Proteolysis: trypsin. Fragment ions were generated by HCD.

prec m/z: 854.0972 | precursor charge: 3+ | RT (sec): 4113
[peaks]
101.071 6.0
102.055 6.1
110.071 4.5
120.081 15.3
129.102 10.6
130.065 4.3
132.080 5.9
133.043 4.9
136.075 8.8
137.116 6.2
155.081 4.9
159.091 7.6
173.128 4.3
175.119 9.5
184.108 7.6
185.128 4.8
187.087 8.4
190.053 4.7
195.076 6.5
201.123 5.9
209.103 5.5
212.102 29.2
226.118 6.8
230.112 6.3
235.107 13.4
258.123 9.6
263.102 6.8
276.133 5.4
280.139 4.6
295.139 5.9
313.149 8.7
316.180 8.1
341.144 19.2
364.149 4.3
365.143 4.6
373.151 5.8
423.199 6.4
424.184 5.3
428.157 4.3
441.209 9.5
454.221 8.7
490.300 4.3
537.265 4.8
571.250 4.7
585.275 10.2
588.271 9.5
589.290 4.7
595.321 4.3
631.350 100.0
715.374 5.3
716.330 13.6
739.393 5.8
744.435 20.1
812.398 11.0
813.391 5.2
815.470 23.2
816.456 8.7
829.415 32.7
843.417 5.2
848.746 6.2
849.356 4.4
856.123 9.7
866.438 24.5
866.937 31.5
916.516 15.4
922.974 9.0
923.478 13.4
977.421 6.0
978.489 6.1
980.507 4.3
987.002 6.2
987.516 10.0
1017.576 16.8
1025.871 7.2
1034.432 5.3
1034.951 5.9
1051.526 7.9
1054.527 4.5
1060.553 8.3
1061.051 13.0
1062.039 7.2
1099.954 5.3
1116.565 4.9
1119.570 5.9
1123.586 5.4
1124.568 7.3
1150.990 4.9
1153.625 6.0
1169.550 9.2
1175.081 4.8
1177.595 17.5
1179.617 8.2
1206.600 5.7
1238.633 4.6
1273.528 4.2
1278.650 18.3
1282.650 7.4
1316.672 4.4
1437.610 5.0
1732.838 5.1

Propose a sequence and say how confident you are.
{"NPTQFQLPNELTC[Carbamidomethyl]TTALPGSSKR": "99%"}

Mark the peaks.
101.071 (imm(Q)); 102.055 (imm(E)); 120.081 (imm(F)); 133.043 (imm(C(cam))); 155.081 (int. PG); 175.119 (y1); 184.108 (a2); 185.128 (int. AL); 195.076 (b2-NH3); 212.102 (b2); 230.112 (int. TQ); 276.133 (int. QF); 295.139 (b3-H2O); 313.149 (b3); 316.180 (y6^2); 341.144 (int. PNE); 423.199 (b4-H2O); 424.184 (b4-NH3); 441.209 (b4); 571.250 (b5-NH3); 588.271 (b5); 631.350 (y6); 715.374 (int. PTQFQL); 716.330 (b6); 744.435 (y7); 812.398 (b7-NH3); 815.470 (y8); 829.415 (b7); 866.438 (y16^2); 866.937 (y16^2 M+1); 916.516 (y9); 922.974 (y17^2); 923.478 (y17^2 M+1); 978.489 (y18-NH3^2); 987.002 (y18^2); 1017.576 (y10); 1051.526 (y19-H2O^2); 1060.553 (y19^2); 1061.051 (y19^2 M+1); 1124.568 (y20^2); 1169.550 (b10); 1175.081 (y21^2); 1177.595 (y11); 1278.650 (y12); 1282.650 (b11)

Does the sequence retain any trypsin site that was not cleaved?
1 skipped, after K22.

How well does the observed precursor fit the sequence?
The theoretical value, m/z 854.0990, yields a relative error of -2.1 ppm.